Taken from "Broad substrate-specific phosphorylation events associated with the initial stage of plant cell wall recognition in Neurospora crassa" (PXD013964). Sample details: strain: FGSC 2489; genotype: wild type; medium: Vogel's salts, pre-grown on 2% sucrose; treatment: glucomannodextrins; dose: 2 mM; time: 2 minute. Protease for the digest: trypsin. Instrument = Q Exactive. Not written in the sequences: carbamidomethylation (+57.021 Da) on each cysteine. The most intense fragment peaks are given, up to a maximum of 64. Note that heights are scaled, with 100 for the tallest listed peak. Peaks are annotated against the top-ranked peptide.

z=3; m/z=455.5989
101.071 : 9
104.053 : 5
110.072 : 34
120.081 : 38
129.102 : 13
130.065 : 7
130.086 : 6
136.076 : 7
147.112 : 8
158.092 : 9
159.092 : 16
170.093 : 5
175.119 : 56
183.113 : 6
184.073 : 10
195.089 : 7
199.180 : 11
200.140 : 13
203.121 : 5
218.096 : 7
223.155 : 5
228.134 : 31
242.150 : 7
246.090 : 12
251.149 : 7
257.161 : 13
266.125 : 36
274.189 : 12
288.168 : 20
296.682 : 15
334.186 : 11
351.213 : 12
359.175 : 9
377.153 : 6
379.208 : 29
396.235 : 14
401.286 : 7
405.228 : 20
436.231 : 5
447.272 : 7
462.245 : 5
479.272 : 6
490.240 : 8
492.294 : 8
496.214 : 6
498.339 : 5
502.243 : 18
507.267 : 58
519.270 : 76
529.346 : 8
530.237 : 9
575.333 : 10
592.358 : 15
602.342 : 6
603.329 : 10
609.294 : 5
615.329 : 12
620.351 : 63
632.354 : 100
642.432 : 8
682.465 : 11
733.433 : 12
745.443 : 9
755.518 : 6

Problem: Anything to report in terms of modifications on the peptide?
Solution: No, there is none to report.

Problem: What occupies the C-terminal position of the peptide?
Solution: R (arginine).

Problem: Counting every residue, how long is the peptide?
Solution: Residue count: 12.

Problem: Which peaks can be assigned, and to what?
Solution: a2 (101.071), immonium M (104.053), immonium H (110.072), y1-NH3 (158.092), y1 (175.119), internal GH (195.089), internal LN-CO (200.140), internal NM-CO (218.096), internal HL-CO (223.155), internal LN (228.134), internal LQ (242.150), internal NM (246.090), internal HL (251.149), y2-NH3 (257.161), b3 (266.125), y2 (274.189), a4 (351.213), internal LNM (359.175), b4 (379.208), y3 (405.228), internal GHLQ (436.231), a5 (479.272), b5-NH3 (490.240), internal HLQL (492.294), y4-NH3 (502.243), b5 (507.267), y4 (519.270), a6 (592.358), b6-H2O (602.342), b6-NH3 (603.329), y5-NH3 (615.329), b6 (620.351), y5 (632.354), b7 (733.433), y6 (745.443)

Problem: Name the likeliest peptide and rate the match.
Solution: AGHLQLILNMVR
Assignment confidence: 99%

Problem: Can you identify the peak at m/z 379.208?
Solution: At m/z 379.208: b4, corresponding to the first 4 residues (AGHL), charge 1+.